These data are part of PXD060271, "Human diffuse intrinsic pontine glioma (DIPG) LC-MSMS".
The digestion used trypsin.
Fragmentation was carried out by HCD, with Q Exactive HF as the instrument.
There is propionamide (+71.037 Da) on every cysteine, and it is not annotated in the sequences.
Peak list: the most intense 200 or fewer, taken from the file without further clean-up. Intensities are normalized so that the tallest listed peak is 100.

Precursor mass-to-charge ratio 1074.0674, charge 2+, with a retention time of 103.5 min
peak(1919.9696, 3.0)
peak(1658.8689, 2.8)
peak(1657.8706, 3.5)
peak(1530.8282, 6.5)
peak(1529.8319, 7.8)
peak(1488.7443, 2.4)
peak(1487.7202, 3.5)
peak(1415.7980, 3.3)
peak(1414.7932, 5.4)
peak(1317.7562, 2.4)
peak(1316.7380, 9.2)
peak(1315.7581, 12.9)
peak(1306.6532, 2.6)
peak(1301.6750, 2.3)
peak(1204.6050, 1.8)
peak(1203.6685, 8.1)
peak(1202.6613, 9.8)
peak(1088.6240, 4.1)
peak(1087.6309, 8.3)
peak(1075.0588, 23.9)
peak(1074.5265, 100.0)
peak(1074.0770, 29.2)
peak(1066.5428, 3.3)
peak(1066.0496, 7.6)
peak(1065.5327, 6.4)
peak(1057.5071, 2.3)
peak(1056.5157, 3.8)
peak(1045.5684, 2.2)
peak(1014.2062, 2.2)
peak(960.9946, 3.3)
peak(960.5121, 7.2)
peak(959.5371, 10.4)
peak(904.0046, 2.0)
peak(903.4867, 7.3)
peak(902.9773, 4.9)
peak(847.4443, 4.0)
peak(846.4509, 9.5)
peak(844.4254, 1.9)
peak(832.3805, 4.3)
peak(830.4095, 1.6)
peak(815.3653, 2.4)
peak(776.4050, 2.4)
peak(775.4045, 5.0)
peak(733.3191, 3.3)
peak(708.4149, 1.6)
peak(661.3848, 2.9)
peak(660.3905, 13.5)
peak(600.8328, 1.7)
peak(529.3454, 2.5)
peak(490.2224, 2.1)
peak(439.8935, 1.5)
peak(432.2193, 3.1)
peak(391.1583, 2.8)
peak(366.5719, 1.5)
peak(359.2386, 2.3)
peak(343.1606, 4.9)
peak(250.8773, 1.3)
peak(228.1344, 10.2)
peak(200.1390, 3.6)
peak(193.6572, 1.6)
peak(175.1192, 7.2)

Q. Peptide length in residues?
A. Peptide length = 19 residues.

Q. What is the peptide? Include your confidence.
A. NLDFQDVLDKLADMGIAIR
ID confidence: 99%
Also possible: none close

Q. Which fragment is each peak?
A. 175.1192 (y1), 200.1390 (a2), 228.1344 (b2), 343.1606 (b3), 359.2386 (y3), 391.1583 (int. DFQ), 490.2224 (b4), 529.3454 (y5), 660.3905 (y6), 733.3191 (b6), 775.4045 (y7), 776.4050 (y7 13C), 815.3653 (b7-NH3), 832.3805 (b7), 846.4509 (y8), 902.9773 (y16 2+), 903.4867 (y16 2+ 13C), 959.5371 (y9), 960.5121 (y17 2+), 1065.5327 (prec-NH3 2+), 1087.6309 (y10), 1202.6613 (y11), 1203.6685 (y11 13C), 1301.6750 (b11), 1315.7581 (y12), 1414.7932 (y13), 1415.7980 (y13 13C), 1487.7202 (b13), 1529.8319 (y14), 1530.8282 (y14 13C), 1657.8706 (y15), 1658.8689 (y15 13C), 1919.9696 (y17)

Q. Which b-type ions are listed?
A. b2, b3, b4, b6, b7, b11 and b13.